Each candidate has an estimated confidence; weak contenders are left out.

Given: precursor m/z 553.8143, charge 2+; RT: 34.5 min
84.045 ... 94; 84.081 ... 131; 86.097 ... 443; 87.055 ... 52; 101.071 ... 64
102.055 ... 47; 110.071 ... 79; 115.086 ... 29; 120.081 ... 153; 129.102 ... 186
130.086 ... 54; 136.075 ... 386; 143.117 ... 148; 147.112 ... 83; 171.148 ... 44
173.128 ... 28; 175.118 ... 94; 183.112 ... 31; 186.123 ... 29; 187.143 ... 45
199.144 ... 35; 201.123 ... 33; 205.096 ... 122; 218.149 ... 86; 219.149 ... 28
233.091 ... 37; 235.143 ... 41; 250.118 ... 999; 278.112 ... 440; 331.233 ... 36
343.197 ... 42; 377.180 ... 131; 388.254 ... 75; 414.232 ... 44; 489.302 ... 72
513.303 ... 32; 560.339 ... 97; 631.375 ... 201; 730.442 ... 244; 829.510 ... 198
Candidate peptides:
1) (cam)-GYVVAATGLAK (confidence 70%)
Peak identities: y1 +K (147.112), y2 +A (218.149), y3 +L (331.233), y4 +G (388.254), y5 +T (489.302), y6 +A (560.339), y7 +A (631.375), y8 +V (730.442), y9 +V (829.510), b2 +(cam)-GY (278.112), b3 +V (377.180), y1-H2O (129.102), y1-NH3 (130.086), y2-NH3 (201.123), a1 (87.055), a2 (250.118), int(VV-CO) (171.148), int(VV) (199.144), int(VAAT) (343.197), immonium K-NH3 (84.081), immonium L/I (86.097), immonium Y (136.075)

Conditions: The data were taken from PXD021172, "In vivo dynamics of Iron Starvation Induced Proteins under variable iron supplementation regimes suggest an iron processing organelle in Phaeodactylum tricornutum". Organism of origin: Phaeodactylum tricornutum. Proteolytic enzyme: trypsin. These spectra were measured on Q Exactive Plus.